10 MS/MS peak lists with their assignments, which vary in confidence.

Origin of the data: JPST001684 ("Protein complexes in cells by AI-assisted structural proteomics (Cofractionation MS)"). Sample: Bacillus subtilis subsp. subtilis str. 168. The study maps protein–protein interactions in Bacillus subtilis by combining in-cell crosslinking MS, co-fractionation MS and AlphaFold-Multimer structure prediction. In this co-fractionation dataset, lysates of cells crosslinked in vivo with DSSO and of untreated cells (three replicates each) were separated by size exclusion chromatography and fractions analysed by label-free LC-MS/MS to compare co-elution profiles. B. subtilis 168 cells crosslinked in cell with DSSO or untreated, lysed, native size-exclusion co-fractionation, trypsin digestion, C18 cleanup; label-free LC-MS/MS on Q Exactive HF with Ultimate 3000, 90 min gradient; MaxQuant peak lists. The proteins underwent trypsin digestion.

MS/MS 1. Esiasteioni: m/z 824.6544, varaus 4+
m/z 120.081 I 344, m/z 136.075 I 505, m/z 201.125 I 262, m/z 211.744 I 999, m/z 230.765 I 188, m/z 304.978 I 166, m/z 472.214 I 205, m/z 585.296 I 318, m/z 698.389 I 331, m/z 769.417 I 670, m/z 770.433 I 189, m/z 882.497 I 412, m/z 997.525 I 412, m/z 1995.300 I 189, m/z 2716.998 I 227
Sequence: RAEDILALDM[+15.9949]EGISLVADYFLIC[+71.0371]HGNSDK
Conf.: uncertain, 60%
Next best: -
Fragment annotation:
120.081  F immonium
136.075  Y immonium
472.214  b4
585.296  b5
769.417  b7
882.497  b8
997.525  b9

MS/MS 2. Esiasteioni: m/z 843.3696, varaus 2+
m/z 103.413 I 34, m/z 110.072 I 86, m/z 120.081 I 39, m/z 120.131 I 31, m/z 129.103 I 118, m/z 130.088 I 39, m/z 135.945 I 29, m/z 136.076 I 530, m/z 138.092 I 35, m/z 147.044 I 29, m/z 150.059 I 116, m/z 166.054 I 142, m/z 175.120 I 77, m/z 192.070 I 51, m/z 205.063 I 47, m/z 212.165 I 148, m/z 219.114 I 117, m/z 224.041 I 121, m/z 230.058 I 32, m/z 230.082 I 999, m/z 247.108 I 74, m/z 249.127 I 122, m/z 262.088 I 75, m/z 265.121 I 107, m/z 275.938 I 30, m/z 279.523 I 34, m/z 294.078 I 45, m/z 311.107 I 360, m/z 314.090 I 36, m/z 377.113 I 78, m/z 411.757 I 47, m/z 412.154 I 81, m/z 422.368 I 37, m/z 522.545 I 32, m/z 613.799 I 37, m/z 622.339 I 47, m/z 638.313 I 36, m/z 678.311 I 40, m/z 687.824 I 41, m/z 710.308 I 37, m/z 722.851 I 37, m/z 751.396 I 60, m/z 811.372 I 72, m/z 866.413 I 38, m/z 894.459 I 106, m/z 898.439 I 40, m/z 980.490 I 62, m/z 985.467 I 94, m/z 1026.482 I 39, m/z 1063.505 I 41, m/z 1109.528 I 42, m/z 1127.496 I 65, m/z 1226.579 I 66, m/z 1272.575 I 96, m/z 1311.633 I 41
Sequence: YM(ox)TGQTLHIDGGM(ox)VM
Conf.: favoured, 75%
Next best: YM(ox)TGQTLHIDGGMVM(ox) [outside chance, 10%]
Species: Bacillus subtilis
Fragment annotation (first sequence):
110.072  H immonium
136.076  Y immonium
150.059  y1
247.108  b2-CH4SO
249.127  y2
262.088  int GGM(ox)
311.107  b2
377.113  int DGGM(ox)
412.154  b3
710.308  b13-H2O++
811.372  b7
1226.579  b12-CH4SO
1272.575  b12-H2O
1311.633  y13-CH4SO

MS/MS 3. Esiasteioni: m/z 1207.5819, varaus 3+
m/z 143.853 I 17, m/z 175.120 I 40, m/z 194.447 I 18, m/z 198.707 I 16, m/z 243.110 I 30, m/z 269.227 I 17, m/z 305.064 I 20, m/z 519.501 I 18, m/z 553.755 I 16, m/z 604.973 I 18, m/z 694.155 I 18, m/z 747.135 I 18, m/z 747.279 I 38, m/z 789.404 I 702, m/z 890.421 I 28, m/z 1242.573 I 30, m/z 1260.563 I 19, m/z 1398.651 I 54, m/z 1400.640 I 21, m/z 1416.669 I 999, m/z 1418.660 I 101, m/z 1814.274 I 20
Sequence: no reliable match

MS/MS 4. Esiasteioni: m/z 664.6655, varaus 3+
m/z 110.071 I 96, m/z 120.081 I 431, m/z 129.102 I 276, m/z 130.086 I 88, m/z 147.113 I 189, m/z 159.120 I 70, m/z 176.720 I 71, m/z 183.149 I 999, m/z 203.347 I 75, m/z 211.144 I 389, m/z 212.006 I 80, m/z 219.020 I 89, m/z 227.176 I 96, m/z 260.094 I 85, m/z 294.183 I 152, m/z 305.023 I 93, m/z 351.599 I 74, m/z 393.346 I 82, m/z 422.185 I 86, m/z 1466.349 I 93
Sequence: unknown

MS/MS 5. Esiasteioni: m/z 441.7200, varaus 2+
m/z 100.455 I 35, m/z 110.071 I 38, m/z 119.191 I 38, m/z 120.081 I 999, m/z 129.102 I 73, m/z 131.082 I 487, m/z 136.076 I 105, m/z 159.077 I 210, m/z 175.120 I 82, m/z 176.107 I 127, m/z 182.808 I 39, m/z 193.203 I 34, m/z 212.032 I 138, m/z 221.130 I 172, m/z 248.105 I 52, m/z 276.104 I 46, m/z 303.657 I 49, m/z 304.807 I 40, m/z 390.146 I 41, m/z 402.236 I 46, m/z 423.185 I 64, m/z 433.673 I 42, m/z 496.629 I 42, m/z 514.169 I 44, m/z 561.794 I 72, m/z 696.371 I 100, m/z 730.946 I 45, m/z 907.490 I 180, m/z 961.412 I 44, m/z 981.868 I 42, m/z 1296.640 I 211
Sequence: not identified

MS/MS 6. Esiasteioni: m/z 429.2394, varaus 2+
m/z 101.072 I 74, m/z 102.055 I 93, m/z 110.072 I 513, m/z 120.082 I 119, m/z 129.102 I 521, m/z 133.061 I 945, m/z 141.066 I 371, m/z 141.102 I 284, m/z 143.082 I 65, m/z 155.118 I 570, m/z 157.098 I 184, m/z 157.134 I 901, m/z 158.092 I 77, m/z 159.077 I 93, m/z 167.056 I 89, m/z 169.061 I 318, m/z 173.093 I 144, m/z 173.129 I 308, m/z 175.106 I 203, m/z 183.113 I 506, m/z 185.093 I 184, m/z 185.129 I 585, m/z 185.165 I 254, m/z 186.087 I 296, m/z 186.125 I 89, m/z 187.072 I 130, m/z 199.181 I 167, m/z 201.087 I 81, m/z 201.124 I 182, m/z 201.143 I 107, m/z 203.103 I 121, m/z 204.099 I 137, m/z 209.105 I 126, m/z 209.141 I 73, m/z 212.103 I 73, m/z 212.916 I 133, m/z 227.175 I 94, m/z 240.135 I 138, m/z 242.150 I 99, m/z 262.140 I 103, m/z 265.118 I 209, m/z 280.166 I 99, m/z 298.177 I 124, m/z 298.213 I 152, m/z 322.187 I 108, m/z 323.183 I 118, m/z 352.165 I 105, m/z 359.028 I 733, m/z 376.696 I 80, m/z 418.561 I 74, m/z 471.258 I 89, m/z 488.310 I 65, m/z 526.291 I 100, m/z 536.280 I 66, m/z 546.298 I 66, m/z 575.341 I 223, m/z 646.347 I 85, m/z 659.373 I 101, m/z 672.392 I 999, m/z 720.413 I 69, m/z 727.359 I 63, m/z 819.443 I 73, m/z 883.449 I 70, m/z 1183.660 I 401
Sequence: ANPSLLDK
Conf.: favoured, 75%
Next best: -
Fragment annotation:
129.102  y1-H2O
158.092  a2
169.061  b2-NH3
186.087  b2
262.140  y2
352.165  b4-H2O
488.310  y4
575.341  y5
672.392  y6

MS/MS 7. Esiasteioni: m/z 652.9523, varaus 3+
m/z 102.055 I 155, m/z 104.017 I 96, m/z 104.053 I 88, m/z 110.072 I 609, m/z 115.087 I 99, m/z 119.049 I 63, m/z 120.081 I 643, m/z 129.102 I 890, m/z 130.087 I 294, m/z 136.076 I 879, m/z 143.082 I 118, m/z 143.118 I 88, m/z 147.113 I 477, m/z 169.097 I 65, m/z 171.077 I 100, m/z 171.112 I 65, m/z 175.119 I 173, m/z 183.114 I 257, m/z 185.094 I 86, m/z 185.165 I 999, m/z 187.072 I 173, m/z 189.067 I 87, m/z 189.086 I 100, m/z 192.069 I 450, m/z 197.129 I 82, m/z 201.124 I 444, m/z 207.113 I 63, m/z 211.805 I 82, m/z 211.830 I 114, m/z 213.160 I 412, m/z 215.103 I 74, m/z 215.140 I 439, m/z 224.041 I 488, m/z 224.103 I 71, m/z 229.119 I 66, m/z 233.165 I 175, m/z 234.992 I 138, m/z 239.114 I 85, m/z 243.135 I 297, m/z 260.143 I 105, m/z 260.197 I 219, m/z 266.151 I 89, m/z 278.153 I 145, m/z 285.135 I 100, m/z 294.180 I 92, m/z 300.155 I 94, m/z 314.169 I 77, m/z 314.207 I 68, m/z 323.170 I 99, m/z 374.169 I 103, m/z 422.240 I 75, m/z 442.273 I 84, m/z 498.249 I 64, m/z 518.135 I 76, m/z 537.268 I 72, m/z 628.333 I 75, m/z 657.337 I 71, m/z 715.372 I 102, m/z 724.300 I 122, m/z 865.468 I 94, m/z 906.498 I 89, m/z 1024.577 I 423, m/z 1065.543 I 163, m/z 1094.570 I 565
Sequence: unassigned

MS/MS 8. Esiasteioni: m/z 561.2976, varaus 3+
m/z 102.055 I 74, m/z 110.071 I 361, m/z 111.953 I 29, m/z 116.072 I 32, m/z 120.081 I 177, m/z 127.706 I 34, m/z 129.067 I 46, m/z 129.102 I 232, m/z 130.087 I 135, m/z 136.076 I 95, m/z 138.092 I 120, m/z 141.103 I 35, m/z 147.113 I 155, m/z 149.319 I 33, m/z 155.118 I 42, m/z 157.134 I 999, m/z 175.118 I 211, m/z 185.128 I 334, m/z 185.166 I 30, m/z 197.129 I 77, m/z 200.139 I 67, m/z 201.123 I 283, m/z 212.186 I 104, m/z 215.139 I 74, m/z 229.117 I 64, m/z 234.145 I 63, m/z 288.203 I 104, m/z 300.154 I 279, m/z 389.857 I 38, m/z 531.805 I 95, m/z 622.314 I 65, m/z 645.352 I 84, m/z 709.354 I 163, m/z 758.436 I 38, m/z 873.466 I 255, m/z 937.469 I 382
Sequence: unassigned

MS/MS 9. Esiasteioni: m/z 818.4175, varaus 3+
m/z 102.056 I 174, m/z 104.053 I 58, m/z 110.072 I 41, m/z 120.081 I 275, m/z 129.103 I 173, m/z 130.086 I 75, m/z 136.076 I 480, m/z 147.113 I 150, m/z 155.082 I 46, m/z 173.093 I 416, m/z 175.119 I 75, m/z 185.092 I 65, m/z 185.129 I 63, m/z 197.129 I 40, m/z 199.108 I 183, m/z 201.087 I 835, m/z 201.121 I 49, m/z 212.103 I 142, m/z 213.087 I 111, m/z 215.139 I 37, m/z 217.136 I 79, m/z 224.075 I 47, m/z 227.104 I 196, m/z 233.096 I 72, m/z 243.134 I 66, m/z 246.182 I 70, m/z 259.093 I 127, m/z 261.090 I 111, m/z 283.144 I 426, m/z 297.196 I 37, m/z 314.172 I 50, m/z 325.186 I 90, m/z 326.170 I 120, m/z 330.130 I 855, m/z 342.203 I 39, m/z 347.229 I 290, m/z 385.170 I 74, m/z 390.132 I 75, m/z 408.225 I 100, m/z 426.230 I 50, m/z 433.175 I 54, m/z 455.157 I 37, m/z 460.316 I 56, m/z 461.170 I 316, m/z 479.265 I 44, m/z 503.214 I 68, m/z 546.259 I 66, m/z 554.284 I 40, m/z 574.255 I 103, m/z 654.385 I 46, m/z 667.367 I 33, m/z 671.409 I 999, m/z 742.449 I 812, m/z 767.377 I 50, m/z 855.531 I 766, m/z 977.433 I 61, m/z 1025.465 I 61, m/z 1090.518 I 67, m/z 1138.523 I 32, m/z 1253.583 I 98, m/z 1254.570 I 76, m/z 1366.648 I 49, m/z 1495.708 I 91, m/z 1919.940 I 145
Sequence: no reliable match

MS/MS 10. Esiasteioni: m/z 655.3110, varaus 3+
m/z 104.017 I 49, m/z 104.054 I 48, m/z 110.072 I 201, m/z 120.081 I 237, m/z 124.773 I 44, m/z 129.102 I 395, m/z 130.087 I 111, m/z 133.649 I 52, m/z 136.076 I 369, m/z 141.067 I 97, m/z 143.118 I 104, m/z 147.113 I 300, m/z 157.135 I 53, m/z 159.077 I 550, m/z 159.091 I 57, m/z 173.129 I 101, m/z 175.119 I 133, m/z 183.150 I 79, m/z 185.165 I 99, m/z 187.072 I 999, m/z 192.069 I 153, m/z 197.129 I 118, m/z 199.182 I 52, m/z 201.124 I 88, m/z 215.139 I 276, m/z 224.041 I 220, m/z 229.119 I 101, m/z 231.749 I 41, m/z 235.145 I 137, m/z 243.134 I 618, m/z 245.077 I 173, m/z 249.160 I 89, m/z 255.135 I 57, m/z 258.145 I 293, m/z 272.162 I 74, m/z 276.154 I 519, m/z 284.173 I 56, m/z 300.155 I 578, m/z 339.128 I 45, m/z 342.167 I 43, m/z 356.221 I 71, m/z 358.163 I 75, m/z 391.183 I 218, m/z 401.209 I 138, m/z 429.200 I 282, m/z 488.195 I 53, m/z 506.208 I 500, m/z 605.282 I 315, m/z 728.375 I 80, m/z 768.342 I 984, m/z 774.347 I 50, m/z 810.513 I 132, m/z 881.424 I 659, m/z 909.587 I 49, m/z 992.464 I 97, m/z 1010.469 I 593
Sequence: no peptide assigned